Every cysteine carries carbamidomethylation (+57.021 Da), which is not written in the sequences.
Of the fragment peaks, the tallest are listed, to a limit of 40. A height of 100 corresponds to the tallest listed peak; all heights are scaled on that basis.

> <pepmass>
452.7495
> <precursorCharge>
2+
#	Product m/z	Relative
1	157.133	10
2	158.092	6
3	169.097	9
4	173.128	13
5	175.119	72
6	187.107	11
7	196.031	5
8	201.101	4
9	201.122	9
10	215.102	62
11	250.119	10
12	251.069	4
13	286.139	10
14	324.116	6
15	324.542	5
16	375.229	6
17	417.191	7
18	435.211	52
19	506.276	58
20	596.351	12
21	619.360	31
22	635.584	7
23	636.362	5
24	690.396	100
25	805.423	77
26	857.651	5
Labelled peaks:
mz,ion
175.119,y1
506.276,y4
619.360,y5
690.396,y6
805.423,y7
215.102,b2
286.139,b3
158.092,y1-NH3
187.107,a2
173.128,internal SL-CO
201.122,internal SL
Likeliest peptide: VDALMSLR
Estimated confidence: almost certain
Calculated mass: 903.4848 Da
Intensity explained: 75%
Bond coverage: 5 of 7
Protein: Propionyl-CoA carboxylase beta chain, mitochondrial (pccb-1, Q20676)
Precursor neutral mass: 903.484 Da

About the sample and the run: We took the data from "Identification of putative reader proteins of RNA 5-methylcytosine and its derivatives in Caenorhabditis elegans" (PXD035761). The biological material was derived from Caenorhabditis elegans. Experimental condition: material: whole worm lysate, RNA bait pulldown; time: gravid adult; medium: NGM plates with E. coli HB101. Protease: trypsin. MS instrument: Q Exactive. These are deconvoluted peaks, so an ion of higher charge, the precursor included, can appear at its 1+ m/z.